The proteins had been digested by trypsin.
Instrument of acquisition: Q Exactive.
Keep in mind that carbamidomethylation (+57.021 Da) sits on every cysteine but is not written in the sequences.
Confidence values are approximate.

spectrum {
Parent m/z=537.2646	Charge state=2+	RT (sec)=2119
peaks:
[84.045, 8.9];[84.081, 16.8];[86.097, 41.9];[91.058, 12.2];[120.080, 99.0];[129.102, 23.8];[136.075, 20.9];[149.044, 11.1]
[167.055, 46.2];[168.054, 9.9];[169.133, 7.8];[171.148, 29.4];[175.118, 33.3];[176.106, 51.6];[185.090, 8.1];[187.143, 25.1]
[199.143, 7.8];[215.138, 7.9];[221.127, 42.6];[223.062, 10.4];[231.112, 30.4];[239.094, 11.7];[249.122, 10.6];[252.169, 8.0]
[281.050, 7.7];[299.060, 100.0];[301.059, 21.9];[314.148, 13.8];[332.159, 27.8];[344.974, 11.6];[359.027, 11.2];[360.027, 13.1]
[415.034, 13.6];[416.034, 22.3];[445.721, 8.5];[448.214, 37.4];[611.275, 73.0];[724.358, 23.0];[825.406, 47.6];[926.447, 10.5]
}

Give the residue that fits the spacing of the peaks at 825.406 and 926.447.
Observed 101.041, residue mass 101.048, matched to threonine (T).

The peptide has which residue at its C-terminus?
Arginine, i.e. R.

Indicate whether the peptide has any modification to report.
No, nothing to report.

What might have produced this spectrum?
FTTLYGSER (confidence 99%)

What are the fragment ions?
- y1 +R, 175.118
- y4 +GSE, 448.214
- y5 +Y, 611.275
- y6 +L, 724.358
- y7 +T, 825.406
- y8 +T, 926.447
- b2 +FT, 249.122
- b2-H2O, 231.112
- b3-H2O, 332.159
- a2, 221.127
- int(TL-CO), 187.143
- int(TL), 215.138
- imm. E-H2O, 84.045
- imm. L/I, 86.097
- imm. F, 120.080
- imm. Y, 136.075

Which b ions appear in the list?
b2.

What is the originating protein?
Dihydrolipoamide acetyltransferase component of pyruvate dehydrogenase complex (aceF, A0A0K2GHK3), residues 206 to 214.

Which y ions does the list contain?
y1, y4, y5, y6, y7 and y8.

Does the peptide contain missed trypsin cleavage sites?
There are none.